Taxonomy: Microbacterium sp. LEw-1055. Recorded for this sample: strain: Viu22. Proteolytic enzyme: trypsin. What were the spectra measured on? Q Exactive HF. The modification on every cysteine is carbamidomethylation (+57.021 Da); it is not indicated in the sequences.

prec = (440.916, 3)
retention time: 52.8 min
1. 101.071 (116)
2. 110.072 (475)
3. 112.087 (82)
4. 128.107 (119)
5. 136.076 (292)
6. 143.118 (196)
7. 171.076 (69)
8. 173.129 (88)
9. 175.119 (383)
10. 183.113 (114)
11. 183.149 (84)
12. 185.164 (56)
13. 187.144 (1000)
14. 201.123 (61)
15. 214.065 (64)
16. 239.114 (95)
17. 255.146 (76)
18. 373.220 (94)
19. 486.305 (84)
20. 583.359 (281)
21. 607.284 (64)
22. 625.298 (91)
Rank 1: HTGLTDIPLTPR (prob. 90%)
PTMs: none
Elemental formula: C58H97N17O18
Calculated monoisotopic mass: 1319.7197 Da
Share of listed intensity explained: 43%
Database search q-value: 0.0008
Peak annotations:
175.119 → y1
373.220 → y3
486.305 → y4
583.359 → y5
239.114 → b2
625.298 → b6
255.146 → y2-NH3
607.284 → b6-H2O
110.072 → imm. H
112.087 → imm. R-NH3